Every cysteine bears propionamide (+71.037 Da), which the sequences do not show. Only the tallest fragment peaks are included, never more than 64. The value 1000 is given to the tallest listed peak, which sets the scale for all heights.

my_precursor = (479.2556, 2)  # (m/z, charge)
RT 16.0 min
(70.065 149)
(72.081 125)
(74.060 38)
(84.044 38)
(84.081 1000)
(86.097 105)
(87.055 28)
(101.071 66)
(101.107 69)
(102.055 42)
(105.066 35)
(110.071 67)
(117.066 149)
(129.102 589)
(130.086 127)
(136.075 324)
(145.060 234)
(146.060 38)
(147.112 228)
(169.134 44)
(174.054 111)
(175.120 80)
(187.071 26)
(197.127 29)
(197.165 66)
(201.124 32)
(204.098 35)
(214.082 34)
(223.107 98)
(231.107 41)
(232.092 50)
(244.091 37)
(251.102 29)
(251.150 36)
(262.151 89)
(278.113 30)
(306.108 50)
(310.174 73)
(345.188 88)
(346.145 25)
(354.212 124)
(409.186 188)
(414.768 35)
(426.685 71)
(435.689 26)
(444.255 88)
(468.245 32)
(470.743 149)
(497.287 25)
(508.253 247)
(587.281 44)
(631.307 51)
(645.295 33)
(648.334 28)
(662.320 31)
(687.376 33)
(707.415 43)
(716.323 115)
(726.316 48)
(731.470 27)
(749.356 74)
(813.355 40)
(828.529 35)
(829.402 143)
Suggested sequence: KLENYYK
How sure: 0.99
Other contenders: none in contention
Mods: none
Elemental formula: C45H68N10O13
Intensity explained: 51%
Cleavages seen: 5 of 6
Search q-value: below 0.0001
From protein: Syntaxin-binding protein 3 (STXBP3, A3KMZ0)
Residues whose order the peaks leave open: N4-Y5
Peak annotations:
* 84.044 = Imm-E-H2O
* 84.081 = Imm-K-NH3
* 86.097 = Imm-L/I
* 87.055 = Imm-N
* 101.107 = a1
* 102.055 = Imm-E
* 129.102 = y1-H2O
* 130.086 = y1-NH3
* 136.075 = Imm-Y
* 147.112 = y1
* 310.174 = y2
* 468.245 = b4-NH3
* 470.743 = precursor-NH3^2+
* 587.281 = y4
* 631.307 = b5-NH3
* 648.334 = b5
* 716.323 = y5
* 829.402 = y6

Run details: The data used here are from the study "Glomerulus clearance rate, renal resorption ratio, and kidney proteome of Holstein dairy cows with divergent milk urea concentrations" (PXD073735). Sample: Bos taurus. Experimental condition: strain: German Holstein; material: kidney cortex and medulla; medium: total mixed ration, 15% crude protein. The digesting enzyme was trypsin. Measured on Q Exactive HF.